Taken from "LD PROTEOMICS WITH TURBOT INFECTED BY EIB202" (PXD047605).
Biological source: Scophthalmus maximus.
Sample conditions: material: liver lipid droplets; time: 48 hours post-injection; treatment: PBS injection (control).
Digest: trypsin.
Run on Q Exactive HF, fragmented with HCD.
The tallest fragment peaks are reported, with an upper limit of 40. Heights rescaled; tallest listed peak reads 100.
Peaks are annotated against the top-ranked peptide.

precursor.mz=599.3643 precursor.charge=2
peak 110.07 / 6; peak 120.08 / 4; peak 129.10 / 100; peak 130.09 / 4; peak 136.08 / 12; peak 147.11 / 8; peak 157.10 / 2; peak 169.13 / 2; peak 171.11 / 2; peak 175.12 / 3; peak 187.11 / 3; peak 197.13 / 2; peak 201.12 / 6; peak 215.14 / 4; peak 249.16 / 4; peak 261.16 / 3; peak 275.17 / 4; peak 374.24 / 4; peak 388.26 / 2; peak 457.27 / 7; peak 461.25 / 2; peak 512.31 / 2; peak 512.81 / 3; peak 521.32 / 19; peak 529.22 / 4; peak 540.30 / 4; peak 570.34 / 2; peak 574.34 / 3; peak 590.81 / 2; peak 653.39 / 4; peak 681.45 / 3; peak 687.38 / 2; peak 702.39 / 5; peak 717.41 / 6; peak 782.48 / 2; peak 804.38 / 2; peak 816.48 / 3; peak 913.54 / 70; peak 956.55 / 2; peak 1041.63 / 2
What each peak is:
a2	129.10
y9	913.54
y10²⁺	521.32
y1	147.11
y9²⁺	457.27
y7	717.41
int(VT)	201.12
y1-NH3	130.09
int(TL)	215.14
y4	374.24
int(PVTLEL)	653.39
int(PVTLE)	540.30
y8	816.48
y3	261.16
y10-NH3²⁺	512.81
y2-NH3	187.11
b2	157.10
y10-H2O²⁺	512.31
int(PV)	197.13
y10	1041.63
int(PV-CO)	169.13
int(LG)	171.11
Matches:
1) GVKPVTLELGGK: 99%
Chemical formula: C54H96N14O16
Monoisotopic mass: 1196.7129 Da
Explained intensity: 80%
Protein's organism: Scophthalmus maximus
Residues the ladder does not order: G1-V2, T6-E8